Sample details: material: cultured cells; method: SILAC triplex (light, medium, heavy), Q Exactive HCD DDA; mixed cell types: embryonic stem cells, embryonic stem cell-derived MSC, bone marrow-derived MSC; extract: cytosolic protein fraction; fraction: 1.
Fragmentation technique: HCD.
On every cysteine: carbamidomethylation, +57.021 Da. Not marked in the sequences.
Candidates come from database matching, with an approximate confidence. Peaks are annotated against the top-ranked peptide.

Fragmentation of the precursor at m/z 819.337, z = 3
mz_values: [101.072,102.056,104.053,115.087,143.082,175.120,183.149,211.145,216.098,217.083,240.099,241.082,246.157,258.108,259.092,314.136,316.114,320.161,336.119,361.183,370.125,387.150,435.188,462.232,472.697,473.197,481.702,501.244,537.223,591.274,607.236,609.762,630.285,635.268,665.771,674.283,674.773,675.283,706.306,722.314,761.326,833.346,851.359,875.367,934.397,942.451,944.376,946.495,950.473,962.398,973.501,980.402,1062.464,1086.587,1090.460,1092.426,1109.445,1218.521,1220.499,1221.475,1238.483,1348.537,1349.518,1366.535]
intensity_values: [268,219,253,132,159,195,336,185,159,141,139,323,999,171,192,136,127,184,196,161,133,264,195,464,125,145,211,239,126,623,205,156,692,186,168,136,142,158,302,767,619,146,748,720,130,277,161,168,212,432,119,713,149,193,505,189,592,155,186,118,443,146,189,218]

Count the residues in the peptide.
Number of residues: 20.

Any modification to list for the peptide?
Nope.

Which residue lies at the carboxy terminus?
Arginine, symbol R.

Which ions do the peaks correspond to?
175.120	y1 +R
246.157	y2 +A
361.183	y3 +D
462.232	y4 +T
591.274	y5 +E
722.314	y6 +M
851.359	y7 +E
980.402	y8 +E
1109.445	y9 +E
1238.483	y10 +E
1366.535	y11 +Q
501.244	b4
630.285	b5 +E
761.326	b6 +M
875.367	b7 +N
962.398	b8 +S
481.702	b8²⁺
1090.460	b9 +Q
1218.521	b10 +Q
609.762	b10²⁺
674.283	b11²⁺ +E
833.346	y7-H2O
1092.426	y9-NH3
1221.475	y10-NH3
1348.537	y11-H2O
1349.518	y11-NH3
674.773	y11-H2O²⁺
472.697	b8-H2O²⁺
473.197	b8-NH3²⁺
537.223	b9-NH3²⁺
665.771	b11-NH3²⁺
1062.464	a9
216.098	int SQ
217.083	int TD
240.099	int QE-H2O
241.082	int EE-H2O
258.108	int QE
259.092	int EE
387.150	int QEE
101.072	Imm-Q
102.056	Imm-E
104.053	Imm-M

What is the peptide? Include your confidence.
SRQEEMNSQQEEEEMETDAR [very high, 99%]

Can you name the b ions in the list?
b4, b5, b6, b7, b8, b9, b10 and b11.